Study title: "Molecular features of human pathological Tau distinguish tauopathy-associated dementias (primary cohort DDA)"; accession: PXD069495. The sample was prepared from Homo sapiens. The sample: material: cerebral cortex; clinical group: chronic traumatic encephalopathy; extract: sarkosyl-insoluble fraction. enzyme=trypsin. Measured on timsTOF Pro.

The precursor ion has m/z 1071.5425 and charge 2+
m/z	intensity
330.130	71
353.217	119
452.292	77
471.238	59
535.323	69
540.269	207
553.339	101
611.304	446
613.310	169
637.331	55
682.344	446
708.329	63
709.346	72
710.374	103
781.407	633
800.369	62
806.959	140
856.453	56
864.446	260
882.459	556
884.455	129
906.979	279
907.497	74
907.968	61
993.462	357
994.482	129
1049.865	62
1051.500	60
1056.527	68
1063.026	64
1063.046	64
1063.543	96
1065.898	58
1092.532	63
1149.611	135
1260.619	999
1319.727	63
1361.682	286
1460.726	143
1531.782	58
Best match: AEEPLAAVTPAVGLDLGM(+15.99)DTR
Confidence in the match: 0.99
Chemical formula: C91H152N24O33S; Calculated mass: 2141.0674 Da; Matched intensity: 75%; Source protein: Amphiphysin (AMPH, P49418); Precursor neutral mass: 2141.070 Da
Assigned peaks: 330.130 is b3, 353.217 is int PLAA, 540.269 is b5, 611.304 is b6, 682.344 is b7, 708.329 is y6, 781.407 is b8, 864.446 is b9-H2O, 882.459 is b9, 906.979 is y18^2, 993.462 is y9, 1063.026 is p-NH3^2, 1092.532 is y10, 1149.611 is b12, 1260.619 is y12, 1319.727 is b14, 1361.682 is y13, 1460.726 is y14, 1531.782 is y15